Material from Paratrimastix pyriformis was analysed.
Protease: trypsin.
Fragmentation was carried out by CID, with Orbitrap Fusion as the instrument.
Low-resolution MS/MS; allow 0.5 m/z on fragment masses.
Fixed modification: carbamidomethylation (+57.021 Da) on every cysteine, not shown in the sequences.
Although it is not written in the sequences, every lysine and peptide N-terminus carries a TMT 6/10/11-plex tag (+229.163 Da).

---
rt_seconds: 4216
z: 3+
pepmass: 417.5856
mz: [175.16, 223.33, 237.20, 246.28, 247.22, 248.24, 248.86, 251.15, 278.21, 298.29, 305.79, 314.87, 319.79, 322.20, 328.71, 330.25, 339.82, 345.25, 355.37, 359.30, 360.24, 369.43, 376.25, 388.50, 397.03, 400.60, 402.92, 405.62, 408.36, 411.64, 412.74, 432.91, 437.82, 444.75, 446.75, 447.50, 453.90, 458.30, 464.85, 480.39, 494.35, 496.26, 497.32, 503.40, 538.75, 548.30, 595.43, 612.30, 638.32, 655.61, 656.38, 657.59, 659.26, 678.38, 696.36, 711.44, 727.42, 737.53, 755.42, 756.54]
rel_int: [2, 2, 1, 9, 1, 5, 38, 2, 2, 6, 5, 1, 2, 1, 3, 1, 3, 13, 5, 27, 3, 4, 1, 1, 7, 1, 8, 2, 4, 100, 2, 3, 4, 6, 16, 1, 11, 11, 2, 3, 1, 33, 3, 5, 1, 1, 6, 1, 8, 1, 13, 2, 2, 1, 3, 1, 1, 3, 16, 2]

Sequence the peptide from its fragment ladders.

Precursor m/z = 417.5856, charge = 3+, neutral mass = 1249.735 Da.

y ladder, starting at 19.018 for water plus a proton, read from the C-terminus:
y1 175.16: +156.14 = R
y2 246.28: +71.12 = A
y3 359.30: +113.02 = L/I
y4 496.26: +136.96 = H
y5 595.43: +99.17 = V
y6 696.36: +100.93 = T
MH+ minus the last y ion: 554.38 = an unresolved gap

The b ladder begins at 1.007 (a proton) and is read from the N-terminus:
b1 345.25: +344.24 = D with the terminal +229.16
b2 458.30: +113.05 = L/I
b4 656.38: +198.08 = tentatively P + T, or V + V, order unknown
b5 755.42: +99.04 = V

b 458.30 plus y 696.36 differs from the neutral mass plus two protons by 97.09 = P

Match = DLPTVHIAR, mass (calc.) = 1249.735 Da. Caveat: nothing in these steps tells L from I.

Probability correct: 99%
Ion assignments: 175.16: y1; 246.28: y2; 248.86: y4++; 298.29: y5++; 328.71: b4++; 345.25: b1; 359.30: y3; 360.24: y3 13C; 411.64: prec-H2O+++; 446.75: b6++; 453.90: y8++; 458.30: b2; 496.26: y4; 497.32: y4 13C; 503.40: b7++; 595.43: y5; 638.32: b4-H2O; 656.38: b4; 696.36: y6; 755.42: b5; 756.54: b5 13C